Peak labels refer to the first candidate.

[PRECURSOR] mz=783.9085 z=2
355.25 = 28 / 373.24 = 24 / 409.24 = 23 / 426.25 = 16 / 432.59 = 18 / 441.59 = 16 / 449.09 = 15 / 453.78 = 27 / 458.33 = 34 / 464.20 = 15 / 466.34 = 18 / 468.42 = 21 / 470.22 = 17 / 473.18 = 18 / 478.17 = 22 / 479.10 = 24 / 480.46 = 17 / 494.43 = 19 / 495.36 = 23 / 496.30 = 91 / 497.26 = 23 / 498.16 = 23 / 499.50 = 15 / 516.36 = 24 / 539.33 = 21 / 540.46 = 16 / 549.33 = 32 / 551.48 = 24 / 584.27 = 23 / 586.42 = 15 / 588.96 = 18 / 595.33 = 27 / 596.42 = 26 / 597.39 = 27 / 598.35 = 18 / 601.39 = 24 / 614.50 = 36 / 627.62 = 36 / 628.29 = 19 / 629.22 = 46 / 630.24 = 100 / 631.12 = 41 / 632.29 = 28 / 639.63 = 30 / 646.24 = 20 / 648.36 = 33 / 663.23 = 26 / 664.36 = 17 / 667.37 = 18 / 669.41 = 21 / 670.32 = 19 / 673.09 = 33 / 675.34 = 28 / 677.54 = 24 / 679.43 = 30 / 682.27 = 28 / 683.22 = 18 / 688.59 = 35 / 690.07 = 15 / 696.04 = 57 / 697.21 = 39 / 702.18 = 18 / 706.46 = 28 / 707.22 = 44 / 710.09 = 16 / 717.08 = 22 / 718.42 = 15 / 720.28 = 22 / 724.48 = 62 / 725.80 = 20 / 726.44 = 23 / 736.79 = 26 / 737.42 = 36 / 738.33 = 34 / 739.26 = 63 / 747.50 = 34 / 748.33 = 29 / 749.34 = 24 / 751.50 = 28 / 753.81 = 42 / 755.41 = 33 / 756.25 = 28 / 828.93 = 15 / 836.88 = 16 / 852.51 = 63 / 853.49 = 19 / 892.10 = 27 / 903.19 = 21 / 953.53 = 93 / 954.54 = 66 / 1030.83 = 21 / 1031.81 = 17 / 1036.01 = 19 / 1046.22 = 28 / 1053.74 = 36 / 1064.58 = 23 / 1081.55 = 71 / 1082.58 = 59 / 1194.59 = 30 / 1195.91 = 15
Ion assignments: 409.24 (y3), 496.30 (y4), 595.33 (y5), 724.48 (y6), 852.51 (y7), 953.53 (y8), 1081.55 (y9), 1194.59 (y10), 648.36 (y11^2), 373.24 (b4), 614.50 (b6), 706.46 (y6-18), 1064.58 (y9-17), 355.25 (b4-18), 597.39 (b6-17), 458.33 (a5), 586.42 (a6), 468.42 (b5-18 or y8-18^2), 497.26 (y4 isotope), 853.49 (y7 isotope), 954.54 (y8 isotope), 1082.58 (y9 isotope)
Assignment: LSATLQTQEVSFSR [0.99]
PTMs: none; Monoisotopic mass: 1565.8049 Da; Explained intensity: 31%; Bonds covered: 9 of 13; Protein match: Transmembrane protein (TCDM_14196, V5B239); Taxon: Trypanosoma cruzi; Observed mass: 1565.802 Da; Order taken from the database: L1-A3, F12-R14

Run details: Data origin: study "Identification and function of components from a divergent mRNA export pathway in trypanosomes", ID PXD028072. In terms of species, the sample is from Trypanosoma cruzi Dm28c. Recorded for this sample: strain: Dm28c; genotype: wild type. Protein digestion was performed with trypsin. The instrument used was LTQ Orbitrap XL ETD. MS2 resolution: low (0.5 m/z tolerance).